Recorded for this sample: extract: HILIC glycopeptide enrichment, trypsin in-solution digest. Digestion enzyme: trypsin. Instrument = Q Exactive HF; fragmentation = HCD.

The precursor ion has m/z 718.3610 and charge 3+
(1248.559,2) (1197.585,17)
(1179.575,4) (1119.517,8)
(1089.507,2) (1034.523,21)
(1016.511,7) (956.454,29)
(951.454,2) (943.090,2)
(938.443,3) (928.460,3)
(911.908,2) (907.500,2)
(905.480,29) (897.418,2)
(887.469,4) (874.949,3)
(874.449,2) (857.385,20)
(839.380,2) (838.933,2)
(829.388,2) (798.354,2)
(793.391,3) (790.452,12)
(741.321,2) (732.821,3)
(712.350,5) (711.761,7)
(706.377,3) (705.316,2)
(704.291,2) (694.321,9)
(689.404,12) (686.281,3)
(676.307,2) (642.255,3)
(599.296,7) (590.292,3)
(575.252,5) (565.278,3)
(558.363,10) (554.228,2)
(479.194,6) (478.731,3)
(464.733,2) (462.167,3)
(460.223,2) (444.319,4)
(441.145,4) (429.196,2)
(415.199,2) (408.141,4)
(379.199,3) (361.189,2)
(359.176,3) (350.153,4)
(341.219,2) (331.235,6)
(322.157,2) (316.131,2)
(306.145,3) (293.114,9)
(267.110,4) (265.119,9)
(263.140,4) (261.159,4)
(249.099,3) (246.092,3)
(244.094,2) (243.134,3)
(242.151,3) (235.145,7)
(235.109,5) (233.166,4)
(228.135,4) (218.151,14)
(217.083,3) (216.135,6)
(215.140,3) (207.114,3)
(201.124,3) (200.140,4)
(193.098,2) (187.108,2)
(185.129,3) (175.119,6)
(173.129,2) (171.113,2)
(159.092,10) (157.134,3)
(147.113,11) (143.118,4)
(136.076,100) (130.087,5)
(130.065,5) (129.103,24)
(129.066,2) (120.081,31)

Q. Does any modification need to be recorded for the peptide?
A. None to report.

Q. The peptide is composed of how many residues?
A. Residues: 17.

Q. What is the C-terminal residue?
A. Lysine [K].

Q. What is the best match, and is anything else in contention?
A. SKYWEYVYEDTMNLIAK
Assignment confidence: very high, 99%

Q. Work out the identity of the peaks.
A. 136.08 = imm Y | 956.45 = b7+ | 905.48 = y8+ | 129.10 = y1-H2O+ | 1034.52 = y9+ | 857.39 = b6+ | 1197.59 = y10+ | 218.15 = y2+ | 689.40 = y6+ | 790.45 = y7+ | 147.11 = y1+ | 159.09 = imm W | 558.36 = y5+ | 293.11 = internal EY | 694.32 = b5+ | 265.12 = internal EY-CO | 1119.52 = b8+ | 599.30 = y10++ | 235.15 = internal YV-CO | 1016.51 = y9-H2O+ | 331.24 = y3+ | 216.14 = b2+ | 479.19 = internal YWE | 712.35 = p-H2O+++ | 130.09 = y1-NH3+ | 263.14 = internal YV | 228.14 = internal NL | 200.14 = y2-H2O+ | 1179.58 = y10-H2O+ | 408.14 = internal YED | 350.15 = internal YW | 444.32 = y4+ | 887.47 = y8-H2O+ | 379.20 = b3+ | 732.82 = b11++ | 565.28 = b4+ | 217.08 = internal DT | 590.29 = y10-H2O++ | 201.12 = y2-NH3+ | 928.46 = a7+ | 938.44 = b7-H2O+ | 157.13 = internal IA-CO | 462.17 = internal DTMN | 642.26 = internal YWEY | 478.73 = b7++ | 359.18 = internal MNL | 185.13 = internal IA | 246.09 = internal MN | 429.20 = b6++ | 316.13 = internal WE | 1248.56 = b9+ | 460.22 = internal TMNL | 341.22 = internal NLI | 361.19 = b3-H2O+ | 676.31 = b5-H2O+ | 839.38 = b6-H2O+ | 829.39 = a6+ | 911.91 = b14++ | 322.16 = internal YW-CO

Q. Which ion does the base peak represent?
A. m/z 136.076 is identified as imm Y, representing the immonium ion of tyrosine.

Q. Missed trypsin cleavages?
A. The count is 1, after K2.

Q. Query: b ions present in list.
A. b2, b3, b4, b5, b6, b7, b8, b9, b11 and b14.